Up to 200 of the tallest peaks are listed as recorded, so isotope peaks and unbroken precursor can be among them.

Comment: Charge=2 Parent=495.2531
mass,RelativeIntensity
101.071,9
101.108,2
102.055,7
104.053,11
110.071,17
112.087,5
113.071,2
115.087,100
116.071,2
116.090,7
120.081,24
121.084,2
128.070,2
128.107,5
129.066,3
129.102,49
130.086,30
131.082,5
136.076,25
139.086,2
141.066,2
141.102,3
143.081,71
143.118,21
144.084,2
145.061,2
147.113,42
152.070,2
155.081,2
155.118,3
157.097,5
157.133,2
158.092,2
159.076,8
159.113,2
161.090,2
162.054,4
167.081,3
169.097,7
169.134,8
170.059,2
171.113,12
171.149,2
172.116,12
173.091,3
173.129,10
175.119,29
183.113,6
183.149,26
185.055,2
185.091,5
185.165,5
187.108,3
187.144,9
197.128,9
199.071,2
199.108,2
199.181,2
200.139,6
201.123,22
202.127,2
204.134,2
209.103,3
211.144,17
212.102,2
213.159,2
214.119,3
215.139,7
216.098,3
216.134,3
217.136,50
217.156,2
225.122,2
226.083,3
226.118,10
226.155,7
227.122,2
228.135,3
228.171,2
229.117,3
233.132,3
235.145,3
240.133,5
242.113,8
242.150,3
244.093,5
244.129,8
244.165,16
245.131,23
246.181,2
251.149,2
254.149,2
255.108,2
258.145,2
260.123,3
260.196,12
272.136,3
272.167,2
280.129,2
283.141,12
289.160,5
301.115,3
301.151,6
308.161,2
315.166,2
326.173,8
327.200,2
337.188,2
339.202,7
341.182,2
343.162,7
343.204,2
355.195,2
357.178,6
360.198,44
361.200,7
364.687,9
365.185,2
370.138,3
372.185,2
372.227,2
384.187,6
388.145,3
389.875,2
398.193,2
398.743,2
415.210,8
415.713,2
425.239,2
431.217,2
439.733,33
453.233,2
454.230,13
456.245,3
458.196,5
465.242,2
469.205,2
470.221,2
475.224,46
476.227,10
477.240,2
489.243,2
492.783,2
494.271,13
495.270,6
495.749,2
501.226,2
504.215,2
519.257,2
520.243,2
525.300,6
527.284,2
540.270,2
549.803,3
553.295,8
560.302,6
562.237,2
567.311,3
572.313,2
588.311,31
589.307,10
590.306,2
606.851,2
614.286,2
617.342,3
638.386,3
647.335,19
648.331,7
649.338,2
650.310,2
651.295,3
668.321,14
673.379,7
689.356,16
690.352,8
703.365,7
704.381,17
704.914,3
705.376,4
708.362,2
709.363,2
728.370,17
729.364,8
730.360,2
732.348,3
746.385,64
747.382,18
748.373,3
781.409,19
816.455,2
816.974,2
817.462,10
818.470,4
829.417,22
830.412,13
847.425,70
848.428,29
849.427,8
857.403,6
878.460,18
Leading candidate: [Carbamyl]-VTGTLDANR, probability 0.99
Molecular formula: C39H68N14O16; Calculated mass: 988.4938 Da; Precursor mass error: -2.1 ppm; Measured neutral mass: 988.492 Da
Fragment ions: 175.119 y1, 289.160 y2, 360.198 y3, 475.224 y4, 588.311 y5, 689.356 y6, 746.385 y7, 847.425 y8, 143.081 b1, 244.129 b2, 301.151 b3, 158.092 y1-NH3, 272.136 y2-NH3, 458.196 y4-NH3, 728.370 y7-H2O, 364.687 y7-H2O 2+, 829.417 y8-H2O, 415.210 y8-H2O 2+, 226.118 b2-H2O, 283.141 b3-H2O, 384.187 b4-H2O, 115.087 a1, 216.134 a2, 131.082 internal-TG-CO, 141.066 internal-TG-H2O, 159.076 internal-TG, 187.144 internal-TL-CO, 197.128 internal-TL-H2O, 201.123 internal-LD-CO, 215.139 internal-TL, 229.117 internal-LD, 242.113 internal-TGT-H2O, 260.123 internal-TGT, 301.115 internal-DAN, 112.087 immonium R-NH3, 116.090 a1 13C, 144.084 b1 13C, 202.127 internal-LD-CO 13C, 227.122 b2-H2O 13C, 361.200 y3 13C, 365.185 y7-H2O 2+ 13C, 415.713 y8-H2O 2+ 13C, 476.227 y4 13C, 747.382 y7 13C, 848.428 y8 13C, 849.427 y8 13C2

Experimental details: Sampled organism(s): Homo sapiens. Sample details: material: cell line; strain: TYKNUCP. Peptides were generated by digestion with trypsin. Method used for fragmentation: HCD.